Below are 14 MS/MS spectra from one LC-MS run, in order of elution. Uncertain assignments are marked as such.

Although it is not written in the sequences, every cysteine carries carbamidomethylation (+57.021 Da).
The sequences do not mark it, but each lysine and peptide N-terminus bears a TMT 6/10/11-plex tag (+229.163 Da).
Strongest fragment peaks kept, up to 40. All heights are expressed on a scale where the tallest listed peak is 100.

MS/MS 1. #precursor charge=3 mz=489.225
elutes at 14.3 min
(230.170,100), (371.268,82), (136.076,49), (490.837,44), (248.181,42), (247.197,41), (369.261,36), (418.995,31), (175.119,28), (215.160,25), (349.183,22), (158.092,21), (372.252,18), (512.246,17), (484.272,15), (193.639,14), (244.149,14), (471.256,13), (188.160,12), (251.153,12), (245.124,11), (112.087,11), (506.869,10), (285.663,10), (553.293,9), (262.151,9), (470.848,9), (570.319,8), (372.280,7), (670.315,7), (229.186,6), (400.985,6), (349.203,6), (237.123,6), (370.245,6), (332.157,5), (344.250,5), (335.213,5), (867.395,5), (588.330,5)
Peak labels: {"y1": 175.119, "y2": 262.151, "y3": 349.183, "y4": 512.246, "y6": 670.315, "b1²⁺": 193.639, "b2²⁺": 251.153, "y1-NH3": 158.092, "y2-NH3": 245.124, "y3-NH3": 332.157, "y8-H3PO4": 867.395, "b2-NH3": 484.272, "b3-H3PO4": 570.319, "b3-H3PO4²⁺": 285.663, "imm. R-NH3": 112.087, "imm. Y": 136.076, "cleaved tag": 230.170}
ID: RDS[+79.9663]QGTYSSR, probability 0.90; else RDSQGT[+79.9663]YSSR, probability 0.10
Localization is not certain.
Share of listed intensity explained: 44%; Backbone bonds with an ion: 7 of 9; Source protein: 182 kDa tankyrase-1-binding protein (TNKS1BP1, Q9C0C2); Protein positions: 849-858

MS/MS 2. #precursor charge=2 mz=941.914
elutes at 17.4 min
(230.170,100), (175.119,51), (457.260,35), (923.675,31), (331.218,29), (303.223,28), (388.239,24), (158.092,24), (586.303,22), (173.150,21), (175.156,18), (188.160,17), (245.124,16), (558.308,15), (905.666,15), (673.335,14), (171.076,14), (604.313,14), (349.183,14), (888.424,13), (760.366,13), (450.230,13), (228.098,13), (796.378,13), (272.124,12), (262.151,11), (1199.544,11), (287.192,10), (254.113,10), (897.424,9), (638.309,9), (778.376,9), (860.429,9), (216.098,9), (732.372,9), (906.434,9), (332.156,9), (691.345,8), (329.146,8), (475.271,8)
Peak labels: {"y1": 175.119, "y2": 262.151, "y3": 349.183, "y4": 450.230, "y6": 638.309, "y8": 796.378, "b1": 331.218, "b2": 388.239, "b3": 475.271, "b4": 604.313, "b5": 691.345, "b6": 778.376, "b7": 906.434, "y1-NH3": 158.092, "y2-NH3": 245.124, "y3-NH3": 332.156, "b3-H2O": 457.260, "b4-H2O": 586.303, "b5-H2O": 673.335, "b6-H2O": 760.366, "b7-H2O": 888.424, "a1": 303.223, "int SQ": 216.098, "cleaved tag": 230.170}
ID: TGSESSQT[+79.9663]GTSTTSSR, probability 0.60; else TGSESS[+79.9663]QTGTSTTSSR, probability 0.30
Localization is not certain.
Source protein: Eukaryotic translation initiation factor 4B (EIF4B, P23588); Protein positions: 420-435

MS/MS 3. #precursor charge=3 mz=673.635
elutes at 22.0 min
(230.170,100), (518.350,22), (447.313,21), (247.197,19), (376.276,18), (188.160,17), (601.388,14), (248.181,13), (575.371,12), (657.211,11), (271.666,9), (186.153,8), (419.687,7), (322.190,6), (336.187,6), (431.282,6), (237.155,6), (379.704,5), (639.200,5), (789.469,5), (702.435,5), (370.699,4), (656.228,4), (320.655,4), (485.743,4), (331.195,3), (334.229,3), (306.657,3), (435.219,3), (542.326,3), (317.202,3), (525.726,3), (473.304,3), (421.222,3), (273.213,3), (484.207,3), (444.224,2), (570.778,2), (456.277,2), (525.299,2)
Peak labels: {"y1": 376.276, "y2": 447.313, "y3": 518.350, "b1": 317.202, "b2": 473.304, "b2²⁺": 237.155, "b3²⁺": 320.655, "y4-CH4SO": 601.388, "y5-CH4SO": 702.435, "y6-CH4SO": 789.469, "b2-NH3": 456.277, "b3-H3PO4": 542.326, "b3-H3PO4²⁺": 271.666, "b4-H3PO4²⁺": 336.187, "b5-H3PO4²⁺": 419.687, "b6-H3PO4²⁺": 484.207, "cleaved tag": 230.170}
ID: SRS[+79.9663]ES[+79.9663]ETSTM[+15.9949]AAK, probability 0.40; else SRS[+79.9663]ESETS[+79.9663]TM[+15.9949]AAK, probability 0.25; else SRS[+79.9663]ESET[+79.9663]STM[+15.9949]AAK, probability 0.15; else SRS[+79.9663]ESETST[+79.9663]M[+15.9949]AAK, probability 0.15
Localization is not certain.
Source protein: Protein ARK2N (ARK2N, Q96B23); Protein positions: 143-155

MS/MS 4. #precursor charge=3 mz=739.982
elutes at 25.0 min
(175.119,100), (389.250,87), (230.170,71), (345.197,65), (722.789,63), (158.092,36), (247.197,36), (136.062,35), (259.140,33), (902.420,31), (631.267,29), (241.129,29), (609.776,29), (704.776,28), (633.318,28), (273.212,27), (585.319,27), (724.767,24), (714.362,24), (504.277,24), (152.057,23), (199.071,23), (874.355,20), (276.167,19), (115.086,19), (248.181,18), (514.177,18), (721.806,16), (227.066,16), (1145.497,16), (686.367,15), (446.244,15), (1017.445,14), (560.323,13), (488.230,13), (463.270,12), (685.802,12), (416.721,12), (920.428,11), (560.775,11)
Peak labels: {"y1": 175.119, "y2": 276.167, "y3": 389.250, "y4": 504.277, "y5": 633.318, "b1": 345.197, "b2": 446.244, "b6²⁺": 488.230, "b9²⁺": 609.776, "y1-NH3": 158.092, "y2-NH3": 259.140, "y8-H3PO4": 902.420, "y9-H3PO4": 1017.445, "y11-H3PO4": 1145.497, "b3-NH3": 585.319, "b4-NH3": 714.362, "cleaved tag": 230.170}
ID: DTREEDGADAS[+79.9663]EEDLTR, probability 0.99
Share of listed intensity explained: 55%; Backbone bonds with an ion: 9 of 16; Source protein: Glutamate-rich protein 1 (ERICH1, Q86X53); Protein positions: 228-244

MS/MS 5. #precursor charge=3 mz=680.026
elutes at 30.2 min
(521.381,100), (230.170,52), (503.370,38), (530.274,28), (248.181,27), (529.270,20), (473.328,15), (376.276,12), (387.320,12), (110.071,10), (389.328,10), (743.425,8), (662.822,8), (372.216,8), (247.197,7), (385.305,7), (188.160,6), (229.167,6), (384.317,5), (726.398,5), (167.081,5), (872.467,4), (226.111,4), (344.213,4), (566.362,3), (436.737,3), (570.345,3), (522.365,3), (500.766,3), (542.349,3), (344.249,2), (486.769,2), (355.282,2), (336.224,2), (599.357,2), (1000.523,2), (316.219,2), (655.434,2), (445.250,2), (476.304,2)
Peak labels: {"y1": 376.276, "y2": 473.328, "b4": 743.425, "b4²⁺": 372.216, "b5": 872.467, "b5²⁺": 436.737, "b6": 1000.523, "b6²⁺": 500.766, "y3-H3PO4": 542.349, "y4-H3PO4": 655.434, "b4-NH3": 726.398, "cleaved tag": 230.170}
ID: RLEDEQPSTLS[+79.9663]PK, probability 0.75; else RLEDEQPST[+79.9663]LSPK, probability 0.05; else RLEDEQPS[+79.9663]TLSPK, probability 0.05
Localization is not certain.
Source protein: Isoform 2 of Calcium-activated potassium channel subunit alpha-1 (KCNMA1, Q12791-2); Protein positions: 697-709

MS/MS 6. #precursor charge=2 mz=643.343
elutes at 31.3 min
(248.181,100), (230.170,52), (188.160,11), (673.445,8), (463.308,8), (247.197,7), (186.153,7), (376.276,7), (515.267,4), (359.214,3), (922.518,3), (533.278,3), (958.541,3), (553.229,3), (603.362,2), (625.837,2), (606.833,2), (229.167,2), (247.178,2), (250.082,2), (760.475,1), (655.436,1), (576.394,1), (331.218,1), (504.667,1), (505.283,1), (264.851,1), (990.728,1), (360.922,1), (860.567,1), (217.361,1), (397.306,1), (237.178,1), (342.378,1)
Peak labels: {"y1": 376.276, "y2": 463.308, "y4": 673.445, "y5": 760.475, "b1": 359.214, "y4-H2O": 655.436, "b3-H3PO4": 515.267, "a1": 331.218, "cleaved tag": 230.170}
ID: ES[+79.9663]SLPSK, probability 0.75; else ES[+79.9663]SPLSK, probability 0.10; else ESS[+79.9663]LPSK, probability 0.05

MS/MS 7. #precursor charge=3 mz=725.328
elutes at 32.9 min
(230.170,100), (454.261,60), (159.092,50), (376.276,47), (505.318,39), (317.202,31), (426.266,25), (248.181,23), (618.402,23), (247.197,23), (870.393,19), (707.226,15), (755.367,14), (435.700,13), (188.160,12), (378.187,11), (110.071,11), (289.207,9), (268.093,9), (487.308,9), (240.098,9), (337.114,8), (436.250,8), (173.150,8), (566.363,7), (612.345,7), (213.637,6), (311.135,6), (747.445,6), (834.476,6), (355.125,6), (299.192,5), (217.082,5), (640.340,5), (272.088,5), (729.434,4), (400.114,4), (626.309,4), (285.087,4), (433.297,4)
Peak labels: {"y1": 376.276, "y2": 505.318, "y3": 618.402, "y4": 747.445, "y5": 834.476, "b1": 317.202, "b2": 454.261, "b3": 640.340, "b4": 755.367, "b4²⁺": 378.187, "b5": 870.393, "b5²⁺": 435.700, "y2-H2O": 487.308, "y4-H2O": 729.434, "b2-H2O": 436.250, "a1": 289.207, "a2": 426.266, "a3": 612.345, "int SE": 217.082, "imm. H": 110.071, "imm. W": 159.092, "cleaved tag": 230.170}
ID: SHWDDSTS[+79.9663]DSELEK, probability 0.40; else SHWDDS[+79.9663]TSDSELEK, probability 0.35; else SHWDDST[+79.9663]SDSELEK, probability 0.25
Localization is not certain.
Source protein: Microtubule-associated protein 1A (MAP1A, P78559); Protein positions: 2099-2112

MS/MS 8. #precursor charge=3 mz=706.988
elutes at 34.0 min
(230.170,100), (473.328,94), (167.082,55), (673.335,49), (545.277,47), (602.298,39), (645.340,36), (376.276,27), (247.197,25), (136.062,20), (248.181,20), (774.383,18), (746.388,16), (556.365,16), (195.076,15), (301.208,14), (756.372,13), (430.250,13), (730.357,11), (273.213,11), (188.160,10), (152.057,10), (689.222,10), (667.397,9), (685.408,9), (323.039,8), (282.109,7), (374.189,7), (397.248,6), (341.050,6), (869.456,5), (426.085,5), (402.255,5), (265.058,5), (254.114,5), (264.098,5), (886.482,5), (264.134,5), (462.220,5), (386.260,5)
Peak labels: {"y1": 376.276, "y2": 473.328, "b1": 301.208, "b2": 430.250, "b3": 545.277, "b4": 602.298, "b5": 673.335, "b6": 774.383, "y3-H3PO4": 556.365, "y4-H3PO4": 685.408, "y6-H3PO4": 886.482, "b6-H2O": 756.372, "a1": 273.213, "a2": 402.255, "a5": 645.340, "a6": 746.388, "int PS[+79.9663]": 265.058, "cleaved tag": 230.170}
ID: AEDGATPS[+79.9663]PSNET[+79.9663]PK, probability 0.95
Share of listed intensity explained: 67%; Backbone bonds with an ion: 8 of 14; Source protein: Myristoylated alanine-rich C-kinase substrate (MARCKS, P29966); Protein positions: 138-152

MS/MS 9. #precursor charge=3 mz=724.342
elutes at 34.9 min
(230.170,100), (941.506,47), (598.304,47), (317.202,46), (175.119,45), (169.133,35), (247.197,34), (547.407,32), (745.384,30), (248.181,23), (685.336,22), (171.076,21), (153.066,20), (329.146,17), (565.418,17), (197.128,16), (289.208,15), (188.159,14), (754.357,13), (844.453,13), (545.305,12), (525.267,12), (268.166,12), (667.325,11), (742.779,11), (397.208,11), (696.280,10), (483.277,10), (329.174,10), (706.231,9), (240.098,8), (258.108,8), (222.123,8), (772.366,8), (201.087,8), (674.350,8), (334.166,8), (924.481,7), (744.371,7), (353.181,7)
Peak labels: {"y1": 175.119, "y4": 545.305, "y5": 674.350, "y6": 745.384, "y7": 844.453, "y8": 941.506, "b1": 317.202, "b4": 696.280, "y8-NH3": 924.481, "b3-H3PO4": 483.277, "b4-H3PO4": 598.304, "b5-H3PO4": 685.336, "b6-H3PO4": 772.366, "a1": 289.208, "int PV-CO": 169.133, "int PV": 197.128, "int AE": 201.087, "int EQ-H2O": 240.098, "int EQ": 258.108, "int PVA": 268.166, "int AEQ": 329.146, "int PVAE": 397.208, "int PVAEQ": 525.267, "cleaved tag": 230.170}
ID: SPS[+79.9663]DSSTASTPVAEQIER, probability 0.90
Share of listed intensity explained: 69%; Backbone bonds with an ion: 8 of 17; Source protein: Drebrin (DBN1, Q16643); Protein positions: 337-354

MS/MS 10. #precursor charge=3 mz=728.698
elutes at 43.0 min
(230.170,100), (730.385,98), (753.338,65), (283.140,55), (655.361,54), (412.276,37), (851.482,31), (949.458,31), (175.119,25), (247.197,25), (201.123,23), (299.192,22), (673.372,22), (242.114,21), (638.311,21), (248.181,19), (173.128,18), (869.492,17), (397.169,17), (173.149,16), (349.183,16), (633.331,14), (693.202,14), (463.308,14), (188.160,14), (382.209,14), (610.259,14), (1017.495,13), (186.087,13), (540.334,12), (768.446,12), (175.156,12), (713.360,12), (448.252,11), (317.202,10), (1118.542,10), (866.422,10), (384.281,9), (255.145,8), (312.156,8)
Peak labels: {"y1": 175.119, "y3": 349.183, "y4": 448.252, "y6": 633.331, "y7": 730.385, "y10": 1017.495, "y11": 1118.542, "b1": 397.169, "b3": 638.311, "b4": 753.338, "b5": 866.422, "y7-NH3": 713.360, "b2-H3PO4": 412.276, "b3-H3PO4": 540.334, "b4-H3PO4": 655.361, "b5-H3PO4": 768.446, "b6-H3PO4": 869.492, "b6-H2O": 949.458, "int TV-CO": 173.128, "int GQ": 186.087, "int TV": 201.123, "int PGQ": 283.140, "int PGQV": 382.209, "cleaved tag": 230.170}
ID: S[+79.9663]IQDLTVTGTEPGQVSSR, probability 0.99
Share of listed intensity explained: 73%; Backbone bonds with an ion: 11 of 17; Source protein: Mitogen-activated protein kinase kinase kinase 7 (MAP3K7, O43318); Protein positions: 439-456

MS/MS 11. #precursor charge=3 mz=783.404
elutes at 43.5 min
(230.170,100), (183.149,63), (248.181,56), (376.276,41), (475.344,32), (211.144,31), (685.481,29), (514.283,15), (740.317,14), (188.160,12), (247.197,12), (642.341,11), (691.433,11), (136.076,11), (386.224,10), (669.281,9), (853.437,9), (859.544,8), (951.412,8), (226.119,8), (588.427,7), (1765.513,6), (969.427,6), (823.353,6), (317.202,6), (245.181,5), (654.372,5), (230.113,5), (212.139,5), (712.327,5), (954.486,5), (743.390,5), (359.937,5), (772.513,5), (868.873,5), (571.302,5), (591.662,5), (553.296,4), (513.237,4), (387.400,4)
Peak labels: {"y1": 376.276, "y2": 475.344, "y3": 588.427, "y4": 685.481, "y5": 772.513, "y6": 859.544, "b1": 317.202, "b4": 669.281, "b5": 740.317, "b7": 969.427, "b2-H3PO4": 386.224, "b3-H3PO4": 514.283, "b4-H3PO4": 571.302, "b5-H3PO4": 642.341, "b6-H3PO4": 743.390, "b6-H2O": 823.353, "b7-H2O": 951.412, "a5": 712.327, "int GAT": 230.113, "imm. Y": 136.076, "cleaved tag": 230.170}
ID: SS[+79.9663]QGATQM[+15.9949]PLYSSPIVK, probability 0.98
Share of listed intensity explained: 57%; Backbone bonds with an ion: 10 of 16; Source protein: Hormone-sensitive lipase (LIPE, Q05469); Protein positions: 950-966

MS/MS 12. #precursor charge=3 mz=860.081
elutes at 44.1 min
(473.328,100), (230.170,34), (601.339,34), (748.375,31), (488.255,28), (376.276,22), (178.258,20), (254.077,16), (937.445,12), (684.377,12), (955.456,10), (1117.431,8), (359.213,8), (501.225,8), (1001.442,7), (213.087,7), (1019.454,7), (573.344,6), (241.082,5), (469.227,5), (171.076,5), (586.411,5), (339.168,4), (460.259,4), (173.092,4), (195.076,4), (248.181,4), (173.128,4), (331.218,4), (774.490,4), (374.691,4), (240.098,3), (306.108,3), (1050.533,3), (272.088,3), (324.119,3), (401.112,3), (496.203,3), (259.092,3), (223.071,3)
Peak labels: {"y1": 376.276, "y2": 473.328, "y3": 586.411, "y5": 774.490, "b1": 359.213, "b2": 488.255, "b3": 601.339, "b4": 748.375, "b7": 1117.431, "b4-CH4SO": 684.377, "b7-H3PO4": 1019.454, "a1": 331.218, "a2": 460.259, "a3": 573.344, "int TA": 173.092, "int EE-H2O": 241.082, "int EE": 259.092, "cleaved tag": 230.170}
ID: EELM[+15.9949]S[+79.9663]SDLEETAGSTSIPK, probability 0.50; else EELM[+15.9949]SS[+79.9663]DLEETAGSTSIPK, probability 0.40
Localization is not certain.
Source protein: Nucleolar protein 56 (NOP56, O00567); Protein positions: 515-533

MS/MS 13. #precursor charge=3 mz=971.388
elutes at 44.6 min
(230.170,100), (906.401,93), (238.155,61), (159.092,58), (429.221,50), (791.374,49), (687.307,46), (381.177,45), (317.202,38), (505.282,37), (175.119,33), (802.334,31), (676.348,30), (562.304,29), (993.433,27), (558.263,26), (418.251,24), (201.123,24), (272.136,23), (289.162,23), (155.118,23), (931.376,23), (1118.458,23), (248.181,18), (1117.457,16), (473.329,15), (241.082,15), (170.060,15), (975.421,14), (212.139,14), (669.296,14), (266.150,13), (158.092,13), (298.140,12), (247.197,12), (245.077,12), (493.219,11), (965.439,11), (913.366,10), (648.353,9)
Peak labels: {"y1": 175.119, "y2": 289.162, "y4": 493.219, "b1": 317.202, "b2": 418.251, "b3": 505.282, "b4": 562.304, "b5": 676.348, "b6": 791.374, "b7": 906.401, "b8": 993.433, "y1-NH3": 158.092, "y2-NH3": 272.136, "y4-CH4SO": 429.221, "y5-CH4SO": 558.263, "y6-CH4SO": 687.307, "y7-CH4SO": 802.334, "y8-CH4SO": 931.376, "y9-CH4SO": 1117.457, "b8-H2O": 975.421, "a5": 648.353, "a8": 965.439, "int ED": 245.077, "imm. W": 159.092, "cleaved tag": 230.170}
ID: STSGNDDSTS[+79.9663]LDLEWEDEEGM[+15.9949]NR, probability 0.75; else STSGNDDST[+79.9663]SLDLEWEDEEGM[+15.9949]NR, probability 0.25
Localization is not certain.
Source protein: AP-1 complex-associated regulatory protein (AP1AR, Q63HQ0); Protein positions: 196-218

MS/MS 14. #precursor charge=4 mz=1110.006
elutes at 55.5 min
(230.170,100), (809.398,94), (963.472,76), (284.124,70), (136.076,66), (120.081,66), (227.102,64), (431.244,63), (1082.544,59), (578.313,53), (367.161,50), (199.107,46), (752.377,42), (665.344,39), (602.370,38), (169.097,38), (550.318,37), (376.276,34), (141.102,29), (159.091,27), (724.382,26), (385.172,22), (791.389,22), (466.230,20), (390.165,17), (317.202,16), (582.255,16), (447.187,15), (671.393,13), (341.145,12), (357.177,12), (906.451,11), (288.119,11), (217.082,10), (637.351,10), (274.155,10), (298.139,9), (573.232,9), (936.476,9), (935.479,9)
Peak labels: {"y1": 376.276, "y3": 602.370, "b1": 317.202, "b2": 431.244, "b3": 578.313, "b4": 665.344, "b5": 752.377, "b6": 809.398, "b7": 906.451, "b8": 963.472, "y4-H3PO4": 671.393, "b6-H2O": 791.389, "a3": 550.318, "a4": 637.351, "a5": 724.382, "a8": 935.479, "int PA-CO": 141.102, "int PA": 169.097, "int PT": 199.107, "int DT": 217.082, "int PE": 227.102, "int PAD": 284.124, "int ADT": 288.119, "int EQV": 357.177, "int PADT": 385.172, "int PEY": 390.165, "int PEYG": 447.187, "int PAM[+15.9949]EQ": 573.232, "imm. F": 120.081, "imm. Y": 136.076, "imm. W": 159.091, "cleaved tag": 230.170, "a8 M+1": 936.476}
ID: SNFSSGPGFPEYGYPADTVWPAM[+15.9949]EQVS[+79.9663]SRPTS[+79.9663]PEK, probability 0.20; else SNFSSGPGFPEYGYPADTVWPAM[+15.9949]EQVSS[+79.9663]RPTS[+79.9663]PEK, probability 0.15; else SNFSSGPGFPEY[+79.9663]GYPADTVWPAM[+15.9949]EQVSSRPTS[+79.9663]PEK, probability 0.15; else SNFSSGPGFPEYGY[+79.9663]PADTVWPAM[+15.9949]EQVSSRPTS[+79.9663]PEK, probability 0.15
Localization is not certain.

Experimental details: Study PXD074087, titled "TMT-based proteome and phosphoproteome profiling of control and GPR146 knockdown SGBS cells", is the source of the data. The specimen is from Homo sapiens. Sample conditions: strain: SGBS; material: preadipocyte cells; extract: TiO2-enriched phosphopeptides; multiplexed conditions: control and GPR146 knockdown, 3 replicates each. The enzyme used for digestion was trypsin. MS2 spectra: HCD, acquired on Orbitrap Fusion Lumos.